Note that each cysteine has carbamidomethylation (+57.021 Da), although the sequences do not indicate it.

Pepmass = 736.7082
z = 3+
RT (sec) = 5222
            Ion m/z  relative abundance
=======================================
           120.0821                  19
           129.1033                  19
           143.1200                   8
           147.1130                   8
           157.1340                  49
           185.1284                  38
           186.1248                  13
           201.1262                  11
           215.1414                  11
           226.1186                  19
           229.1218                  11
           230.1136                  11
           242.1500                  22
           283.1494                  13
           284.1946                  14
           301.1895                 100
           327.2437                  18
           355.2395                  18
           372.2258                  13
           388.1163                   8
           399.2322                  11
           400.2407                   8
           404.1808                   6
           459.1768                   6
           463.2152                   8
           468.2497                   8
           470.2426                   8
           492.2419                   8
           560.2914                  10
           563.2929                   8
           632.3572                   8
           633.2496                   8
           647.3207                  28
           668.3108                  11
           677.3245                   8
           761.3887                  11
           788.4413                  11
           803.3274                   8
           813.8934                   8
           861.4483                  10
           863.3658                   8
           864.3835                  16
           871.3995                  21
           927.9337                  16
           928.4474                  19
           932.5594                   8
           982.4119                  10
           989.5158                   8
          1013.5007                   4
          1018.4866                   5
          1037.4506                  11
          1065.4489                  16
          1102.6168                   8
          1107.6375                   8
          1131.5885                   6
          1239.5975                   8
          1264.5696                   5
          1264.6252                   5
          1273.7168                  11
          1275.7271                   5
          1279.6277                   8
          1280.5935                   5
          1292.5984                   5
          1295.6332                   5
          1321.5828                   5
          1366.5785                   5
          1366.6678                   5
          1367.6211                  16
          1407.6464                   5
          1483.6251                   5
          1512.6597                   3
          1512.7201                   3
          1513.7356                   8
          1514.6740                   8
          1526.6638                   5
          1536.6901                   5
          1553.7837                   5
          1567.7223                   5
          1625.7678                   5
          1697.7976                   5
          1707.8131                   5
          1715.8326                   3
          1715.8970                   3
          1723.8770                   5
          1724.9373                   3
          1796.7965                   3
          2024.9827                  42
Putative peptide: ALGIIDLFSDKCDLSGMAPGK (99%)
Modifications: only the fixed ones | Calculated monoisotopic mass: 2207.0966 Da | Precursor mass error: +2.8 ppm | Backbone bonds with an ion: 9 of 20 | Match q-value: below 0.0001 | Source protein: Serpin domain-containing protein (A0A8C1SV71) | Location: 295-315 | Observed mass: 2207.103 Da
Peak labels:
301.1895 y3
157.1340 a2
185.1284 b2
647.3207 y7
242.1500 b3
226.1186 internal-APG
120.0821 imm F
129.1033 y1-H2O
355.2395 b4
186.1248 y2-H2O
372.2258 y4
560.2914 y6
147.1130 y1
1625.7678 y15

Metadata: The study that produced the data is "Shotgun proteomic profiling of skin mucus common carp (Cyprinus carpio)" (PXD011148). The sample was taken from Cyprinus carpio. The sample: material: skin mucus; treatment: Ichthyophthirius multifiliis exposure by cohabitation; time: 9 days post-exposure; group: exposed 9 days. Peptides were produced with trypsin as the protease. The experiment used TripleTOF 5600 as its mass spectrometer.